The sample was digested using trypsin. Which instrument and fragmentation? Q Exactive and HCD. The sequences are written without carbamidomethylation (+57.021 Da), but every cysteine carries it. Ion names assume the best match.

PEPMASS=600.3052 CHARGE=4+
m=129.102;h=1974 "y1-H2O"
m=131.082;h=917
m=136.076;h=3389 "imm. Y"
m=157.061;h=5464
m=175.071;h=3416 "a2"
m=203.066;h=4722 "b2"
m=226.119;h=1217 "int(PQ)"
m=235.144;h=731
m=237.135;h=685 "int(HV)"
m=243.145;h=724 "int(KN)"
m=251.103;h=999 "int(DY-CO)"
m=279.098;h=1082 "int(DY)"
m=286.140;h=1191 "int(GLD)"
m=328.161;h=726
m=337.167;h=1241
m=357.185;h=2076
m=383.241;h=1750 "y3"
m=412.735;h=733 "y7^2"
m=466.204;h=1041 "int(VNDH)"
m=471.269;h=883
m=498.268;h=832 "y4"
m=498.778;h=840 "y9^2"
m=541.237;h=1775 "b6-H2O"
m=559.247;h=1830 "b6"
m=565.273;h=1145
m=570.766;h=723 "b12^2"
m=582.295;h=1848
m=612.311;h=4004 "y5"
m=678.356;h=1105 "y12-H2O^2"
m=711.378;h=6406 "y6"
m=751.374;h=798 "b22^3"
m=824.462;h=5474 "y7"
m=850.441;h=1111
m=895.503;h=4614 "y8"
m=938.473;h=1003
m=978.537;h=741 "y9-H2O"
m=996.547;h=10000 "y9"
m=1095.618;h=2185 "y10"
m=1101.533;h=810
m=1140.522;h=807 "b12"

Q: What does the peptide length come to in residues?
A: The peptide has 23 residues.

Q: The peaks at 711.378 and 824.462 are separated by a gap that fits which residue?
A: Difference 113.084, in line with leucine or isoleucine (L/I) (residue mass 113.084).

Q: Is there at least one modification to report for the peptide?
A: No, none to report.

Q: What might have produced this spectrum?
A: SDGGKNPQAGLDYVTALVNDHVK
Match confidence: 99%
Other candidates: none in contention

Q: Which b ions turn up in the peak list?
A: b2, b6, b12 and b22.

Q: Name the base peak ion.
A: m/z 996.547 is identified as y9, representing the last 9 residues (TALVNDHVK), charge 1+.

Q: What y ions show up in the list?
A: y3, y4, y5, y6, y7, y8, y9 and y10.

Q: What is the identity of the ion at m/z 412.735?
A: The m/z 412.735 peak is y7^2, meaning the last 7 residues (LVNDHVK), charge 2+.